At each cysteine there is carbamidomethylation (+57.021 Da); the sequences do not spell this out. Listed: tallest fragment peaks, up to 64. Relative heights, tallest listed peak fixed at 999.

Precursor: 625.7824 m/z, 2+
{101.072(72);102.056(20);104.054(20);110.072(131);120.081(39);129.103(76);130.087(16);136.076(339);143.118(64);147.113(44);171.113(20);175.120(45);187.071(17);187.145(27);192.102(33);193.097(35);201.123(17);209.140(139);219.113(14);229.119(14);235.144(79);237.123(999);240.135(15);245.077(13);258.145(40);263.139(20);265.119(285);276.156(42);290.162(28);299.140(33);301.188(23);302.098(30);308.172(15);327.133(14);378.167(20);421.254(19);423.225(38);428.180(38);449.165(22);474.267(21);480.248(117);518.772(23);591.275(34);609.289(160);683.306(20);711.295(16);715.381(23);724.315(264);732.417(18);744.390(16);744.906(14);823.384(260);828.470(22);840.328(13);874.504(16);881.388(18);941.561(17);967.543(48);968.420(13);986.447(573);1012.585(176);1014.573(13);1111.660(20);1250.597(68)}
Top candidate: TYYVDEGFEK
P(correct): 0.99
Competing matches: n/a
Modified residues: none; Chemical formula: C58H79N11O20; Error: -0.0 ppm; Bonds covered: 8 of 9; Measured neutral mass: 1249.550 Da
Peak labels: 147.113 is y1, 276.156 is y2, 423.225 is y3, 480.248 is y4, 609.289 is y5, 724.315 is y6, 823.384 is y7, 986.447 is y8, 265.119 is b2, 428.180 is b3, 129.103 is y1-H2O, 130.087 is y1-NH3, 258.145 is y2-H2O, 591.275 is y5-H2O, 237.123 is a2, 187.071 is internal-EG, 235.144 is internal-YV-CO, 245.077 is internal-DE, 263.139 is internal-YV, 299.140 is internal-YY-CO, 302.098 is internal-DEG, 327.133 is internal-YY, 378.167 is internal-YVD, 449.165 is internal-DEGF, 102.056 is imm(E), 120.081 is imm(F), 136.076 is imm(Y)

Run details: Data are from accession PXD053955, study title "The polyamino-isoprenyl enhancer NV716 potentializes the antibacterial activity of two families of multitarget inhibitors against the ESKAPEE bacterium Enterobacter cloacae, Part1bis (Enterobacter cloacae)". Organism: Enterobacter cloacae. Cells treated overnight with probe plus NV716 were bead-lysed, clicked to desthiobiotin-PEG3-azide and enriched on streptavidin. Proteins ran briefly into a NuPAGE gel and were trypsin digested. LC-MS/MS ran on a Q Exactive Plus with HCD, label-free quantification. Enzyme: trypsin. Which instrument? Q Exactive Plus. Note that fragments of known charge are reported as if singly charged.